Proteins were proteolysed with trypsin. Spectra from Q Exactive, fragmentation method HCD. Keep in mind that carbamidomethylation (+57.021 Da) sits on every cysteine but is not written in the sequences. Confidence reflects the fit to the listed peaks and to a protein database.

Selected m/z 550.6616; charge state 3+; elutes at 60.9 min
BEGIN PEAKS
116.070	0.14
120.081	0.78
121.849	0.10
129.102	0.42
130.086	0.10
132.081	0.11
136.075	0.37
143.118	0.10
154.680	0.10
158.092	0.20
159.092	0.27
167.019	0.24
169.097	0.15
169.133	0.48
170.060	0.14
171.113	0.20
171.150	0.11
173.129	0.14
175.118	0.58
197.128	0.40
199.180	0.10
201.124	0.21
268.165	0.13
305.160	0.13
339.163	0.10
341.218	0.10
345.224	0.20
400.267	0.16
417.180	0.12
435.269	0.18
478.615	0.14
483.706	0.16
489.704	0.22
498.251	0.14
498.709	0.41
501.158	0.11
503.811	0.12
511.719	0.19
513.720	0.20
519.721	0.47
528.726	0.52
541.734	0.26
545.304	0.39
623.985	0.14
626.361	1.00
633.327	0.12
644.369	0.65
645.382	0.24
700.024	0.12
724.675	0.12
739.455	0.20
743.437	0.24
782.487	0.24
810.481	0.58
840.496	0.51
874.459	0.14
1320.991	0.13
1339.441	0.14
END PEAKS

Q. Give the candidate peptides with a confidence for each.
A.
1. IRQLDIAPVVAEAVR [0.99]

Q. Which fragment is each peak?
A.
- b5, 626.361
- y6, 644.369
- b7, 810.481
- y1, 175.118
- y8, 840.496
- y5, 545.304
- y7, 743.437
- a7, 782.487
- y3, 345.224
- b6, 739.455
- y1-NH3, 158.092
- int APV, 268.165
- b9(2+), 503.811

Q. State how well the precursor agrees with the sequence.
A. Calculation gives m/z 550.6614, hence an error of +0.3 ppm.